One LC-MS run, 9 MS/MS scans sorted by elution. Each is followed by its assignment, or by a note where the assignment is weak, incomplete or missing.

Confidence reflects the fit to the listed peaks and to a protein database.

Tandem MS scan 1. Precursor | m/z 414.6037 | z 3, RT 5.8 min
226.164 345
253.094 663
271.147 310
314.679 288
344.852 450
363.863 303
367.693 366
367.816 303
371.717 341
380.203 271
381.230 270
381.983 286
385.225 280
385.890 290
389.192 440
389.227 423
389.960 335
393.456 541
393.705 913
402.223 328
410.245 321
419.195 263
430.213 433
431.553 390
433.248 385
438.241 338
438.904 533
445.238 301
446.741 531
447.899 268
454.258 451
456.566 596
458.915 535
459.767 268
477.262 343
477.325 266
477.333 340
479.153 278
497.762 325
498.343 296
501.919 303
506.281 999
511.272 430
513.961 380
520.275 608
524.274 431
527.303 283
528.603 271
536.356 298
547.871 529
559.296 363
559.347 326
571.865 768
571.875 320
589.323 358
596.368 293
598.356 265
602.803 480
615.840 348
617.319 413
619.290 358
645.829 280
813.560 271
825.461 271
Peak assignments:
- 559.347: y5
- 536.356: y10(2+)
- 571.865: y11(2+) +A
- 547.871: b11(2+)
Interpretation: VAGKKAKKGILE - 90%

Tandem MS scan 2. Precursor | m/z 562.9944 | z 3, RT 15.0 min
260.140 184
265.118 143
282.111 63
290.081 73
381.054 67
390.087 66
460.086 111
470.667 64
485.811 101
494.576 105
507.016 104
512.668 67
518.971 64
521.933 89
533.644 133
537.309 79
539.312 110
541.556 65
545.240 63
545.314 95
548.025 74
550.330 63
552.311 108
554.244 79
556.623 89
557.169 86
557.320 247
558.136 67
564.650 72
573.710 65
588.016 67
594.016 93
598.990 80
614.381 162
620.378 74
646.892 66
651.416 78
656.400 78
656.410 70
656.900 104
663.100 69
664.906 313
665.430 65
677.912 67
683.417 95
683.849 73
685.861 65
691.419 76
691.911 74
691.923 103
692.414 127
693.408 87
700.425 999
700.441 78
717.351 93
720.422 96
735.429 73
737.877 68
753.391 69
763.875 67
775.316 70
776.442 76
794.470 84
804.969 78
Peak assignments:
- 485.811: y8(2+)
- 550.330: y9(2+) +E
- 614.381: y10(2+) +K
- 664.906: y11(2+) +T
- 700.425: y12(2+) +A
- 717.351: b6
- 735.429: b12(2+)
- 656.400: y11-NH3(2+)
- 691.419: y12-H2O(2+)
- 691.911: y12-NH3(2+)
- 260.140: a2
- 557.320: precursor-NH3(3+)
- 656.900: y11-NH3(2+)+i
- 691.923: y12-H2O(2+)+i
Interpretation: TWATKELRKLKNQA - 90%

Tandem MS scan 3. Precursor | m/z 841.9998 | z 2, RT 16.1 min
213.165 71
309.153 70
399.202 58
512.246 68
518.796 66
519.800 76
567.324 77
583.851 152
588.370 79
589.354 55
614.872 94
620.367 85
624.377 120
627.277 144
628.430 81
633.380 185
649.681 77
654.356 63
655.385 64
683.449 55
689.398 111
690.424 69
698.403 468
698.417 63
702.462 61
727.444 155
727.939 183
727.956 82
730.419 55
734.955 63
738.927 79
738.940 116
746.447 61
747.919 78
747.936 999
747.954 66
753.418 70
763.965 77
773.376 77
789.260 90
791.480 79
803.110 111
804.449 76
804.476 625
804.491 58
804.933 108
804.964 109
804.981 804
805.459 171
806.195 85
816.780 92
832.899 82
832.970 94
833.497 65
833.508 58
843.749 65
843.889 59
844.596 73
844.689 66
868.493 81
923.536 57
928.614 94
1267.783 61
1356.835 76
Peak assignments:
- 588.370: y6
- 928.614: y9 +KVI
- 1356.835: y14
- 727.444: y15(2+) +P
- 512.246: b7
- 627.277: b8 +D
- 698.403: b15(2+)
- 747.936: b16(2+) +V
- 804.476: b17(2+) +L
- 683.449: y7-H2O
- 1267.783: y13-H2O
- 309.153: b4-H2O
- 689.398: b15-H2O(2+)
- 738.927: b16-H2O(2+)
- 727.939: y15(2+)+i
Interpretation: SAAPAGGDKKVIATKVLG - 99%

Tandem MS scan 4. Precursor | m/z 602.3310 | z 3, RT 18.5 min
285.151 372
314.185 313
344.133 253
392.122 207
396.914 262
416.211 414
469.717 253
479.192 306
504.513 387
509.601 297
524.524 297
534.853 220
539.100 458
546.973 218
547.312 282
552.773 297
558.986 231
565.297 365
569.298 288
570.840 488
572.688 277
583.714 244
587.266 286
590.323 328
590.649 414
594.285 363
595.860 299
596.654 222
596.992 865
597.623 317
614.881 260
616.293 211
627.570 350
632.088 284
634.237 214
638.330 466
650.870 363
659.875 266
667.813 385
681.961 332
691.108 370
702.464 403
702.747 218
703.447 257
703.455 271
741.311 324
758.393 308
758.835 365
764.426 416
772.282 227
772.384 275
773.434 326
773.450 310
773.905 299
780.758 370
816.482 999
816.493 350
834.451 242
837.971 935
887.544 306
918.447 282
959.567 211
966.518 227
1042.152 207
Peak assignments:
- 702.464: y6
- 816.493: y7 +N
- 887.544: y8 +A
- 773.434: y14(2+)
- 616.293: b5
- 416.211: b7(2+) +SK
- 918.447: b8 +S
- 650.870: y12-NH3(2+)
- 764.426: y14-H2O(2+)
- 587.266: b11-NH3(2+)
- 772.384: b14-NH3(2+)
- 596.654: precursor-NH3(3+)
Interpretation: MKNNQSKSANSTLRLL - 90%

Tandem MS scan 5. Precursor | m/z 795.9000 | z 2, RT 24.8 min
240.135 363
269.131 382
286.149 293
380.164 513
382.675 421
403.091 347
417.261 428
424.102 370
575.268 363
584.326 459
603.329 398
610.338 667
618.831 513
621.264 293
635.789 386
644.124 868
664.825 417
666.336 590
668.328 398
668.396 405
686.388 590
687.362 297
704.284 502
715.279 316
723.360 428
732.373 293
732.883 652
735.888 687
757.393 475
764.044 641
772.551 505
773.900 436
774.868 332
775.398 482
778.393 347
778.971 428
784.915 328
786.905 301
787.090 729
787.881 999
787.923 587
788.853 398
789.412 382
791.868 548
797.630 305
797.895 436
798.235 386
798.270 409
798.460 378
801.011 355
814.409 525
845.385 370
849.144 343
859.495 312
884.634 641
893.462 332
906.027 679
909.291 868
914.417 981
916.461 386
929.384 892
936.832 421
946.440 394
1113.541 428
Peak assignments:
- 859.495: y7
- 286.149: b2 +(+42.01)-SR
- 845.385: b7
- 946.440: b8 +T
- 715.279: b6-NH3
- 786.905: precursor-H2O(2+)
Interpretation: (+42.01)-SREMGELTQTRLQ - 55%

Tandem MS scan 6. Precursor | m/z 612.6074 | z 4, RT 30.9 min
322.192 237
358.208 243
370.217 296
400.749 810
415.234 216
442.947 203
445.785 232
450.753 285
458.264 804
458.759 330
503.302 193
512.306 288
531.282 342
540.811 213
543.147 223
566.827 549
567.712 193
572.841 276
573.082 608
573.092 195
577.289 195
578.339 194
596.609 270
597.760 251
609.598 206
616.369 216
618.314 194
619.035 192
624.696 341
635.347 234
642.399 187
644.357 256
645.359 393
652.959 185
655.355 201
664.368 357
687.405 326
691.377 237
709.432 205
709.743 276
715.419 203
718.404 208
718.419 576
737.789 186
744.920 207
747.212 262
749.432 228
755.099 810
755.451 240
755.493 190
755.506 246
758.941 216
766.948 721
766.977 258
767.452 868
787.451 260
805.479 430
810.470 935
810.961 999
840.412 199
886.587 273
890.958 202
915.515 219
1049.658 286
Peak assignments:
- 886.587: y7
- 1049.658: y8 +Y
- 718.419: y12(2+)
- 766.948: y13(2+) +P
- 810.470: y14(2+) +S
- 755.099: y19(3+)
- 322.192: b3 +AIH
- 578.339: b5 +KQ
- 358.208: b6(2+) +H
- 915.515: b8 +LS
- 458.264: b8(2+)
- 664.368: b12(2+)
- 655.355: b12-H2O(2+)
- 691.377: b13-NH3(2+)
- 531.282: int. HKQH
- 767.452: y13(2+)+i
Interpretation: AIHKQHLSPVDTAYFRKPLLL - 99%

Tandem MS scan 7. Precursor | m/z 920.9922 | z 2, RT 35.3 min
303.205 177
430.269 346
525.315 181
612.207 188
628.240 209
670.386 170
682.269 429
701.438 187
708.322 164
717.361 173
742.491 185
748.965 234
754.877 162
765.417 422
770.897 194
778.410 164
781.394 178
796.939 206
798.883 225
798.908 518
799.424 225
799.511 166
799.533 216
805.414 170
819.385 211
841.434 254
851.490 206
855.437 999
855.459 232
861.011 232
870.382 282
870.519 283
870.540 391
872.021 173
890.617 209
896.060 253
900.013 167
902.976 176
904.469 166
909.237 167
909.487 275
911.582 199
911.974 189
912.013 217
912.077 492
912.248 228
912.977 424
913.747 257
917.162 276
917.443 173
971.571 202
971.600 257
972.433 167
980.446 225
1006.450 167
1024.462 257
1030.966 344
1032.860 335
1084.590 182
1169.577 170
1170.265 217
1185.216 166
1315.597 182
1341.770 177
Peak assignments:
- 430.269: y5
- 742.491: y8 +KIA
- 799.511: y9 +G
- 870.540: y10 +A
- 971.600: y11 +T
- 870.382: b9
- 798.908: b18(2+)
- 855.437: b19(2+) +L
- 682.269: b7-H2O
- 1024.462: b11-H2O
- 911.974: precursor-H2O(2+)
Interpretation: YSTSSSSGLTAGKIAGAGLL - 90%

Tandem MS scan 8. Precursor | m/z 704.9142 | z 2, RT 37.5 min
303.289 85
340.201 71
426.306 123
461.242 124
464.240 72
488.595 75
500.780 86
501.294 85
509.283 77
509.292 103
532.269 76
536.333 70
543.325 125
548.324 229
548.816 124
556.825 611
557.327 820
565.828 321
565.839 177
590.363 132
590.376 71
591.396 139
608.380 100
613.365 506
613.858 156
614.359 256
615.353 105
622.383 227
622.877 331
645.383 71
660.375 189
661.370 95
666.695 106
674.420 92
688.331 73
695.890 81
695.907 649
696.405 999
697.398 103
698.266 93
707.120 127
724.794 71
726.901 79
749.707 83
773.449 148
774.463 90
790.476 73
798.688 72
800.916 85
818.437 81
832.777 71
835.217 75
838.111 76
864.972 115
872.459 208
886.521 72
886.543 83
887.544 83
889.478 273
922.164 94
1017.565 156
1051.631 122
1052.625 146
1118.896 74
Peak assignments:
- 591.396: y5
- 1051.631: y9
- 590.363: y10(2+) +K
- 818.437: b7
- 889.478: b8 +A
- 1017.565: b9 +K
- 509.292: b9(2+)
- 565.828: b10(2+) +L
- 622.383: b11(2+) +I
- 340.201: b3-H2O
- 688.331: b6-NH3
- 872.459: b8-NH3
- 500.780: b9-NH3(2+)
- 556.825: b10-H2O(2+)
- 557.327: b10-NH3(2+)
- 613.365: b11-H2O(2+)
- 613.858: b11-NH3(2+)
- 695.907: precursor-H2O(2+)
- 696.405: precursor-NH3(2+)
- 426.306: int. LAKL
- 461.242: int. PSYL
- 660.375: int. PSYLAK
- 1052.625: y9+i
Interpretation: QTKPSYLAKLIF - 99%

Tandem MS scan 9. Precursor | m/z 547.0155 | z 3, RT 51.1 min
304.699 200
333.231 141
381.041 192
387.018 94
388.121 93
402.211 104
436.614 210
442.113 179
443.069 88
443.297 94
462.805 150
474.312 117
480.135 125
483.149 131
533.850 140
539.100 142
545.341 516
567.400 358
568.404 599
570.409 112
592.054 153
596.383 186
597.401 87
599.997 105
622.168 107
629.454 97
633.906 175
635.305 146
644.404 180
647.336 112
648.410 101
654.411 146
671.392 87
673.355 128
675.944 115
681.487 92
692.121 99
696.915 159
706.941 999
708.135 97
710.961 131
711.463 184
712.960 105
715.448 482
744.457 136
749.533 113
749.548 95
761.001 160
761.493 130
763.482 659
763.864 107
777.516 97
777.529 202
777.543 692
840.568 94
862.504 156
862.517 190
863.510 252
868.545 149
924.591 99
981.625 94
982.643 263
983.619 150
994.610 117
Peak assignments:
- 545.341: y5
- 715.448: y7 +GL
- 862.517: y8 +F
- 706.941: y13(2+)
- 763.482: y14(2+) +L
- 567.400: b5
- 777.529: b7 +PL
- 462.805: b8(2+) +F
- 981.625: b9 +G
- 710.961: b13(2+)
- 711.463: b13(2+)+i
Interpretation: LLARLPLFGLGRLVT - 90%

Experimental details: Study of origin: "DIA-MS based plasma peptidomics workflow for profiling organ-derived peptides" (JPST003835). The sample is from Mus musculus. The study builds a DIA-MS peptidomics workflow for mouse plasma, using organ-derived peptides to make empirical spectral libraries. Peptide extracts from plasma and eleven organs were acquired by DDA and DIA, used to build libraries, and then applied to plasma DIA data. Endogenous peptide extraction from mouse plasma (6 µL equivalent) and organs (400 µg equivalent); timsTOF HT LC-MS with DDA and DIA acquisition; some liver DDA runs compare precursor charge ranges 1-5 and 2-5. No protease step here; the peptides were measured undigested. The spectra were recorded on timsTOF HT.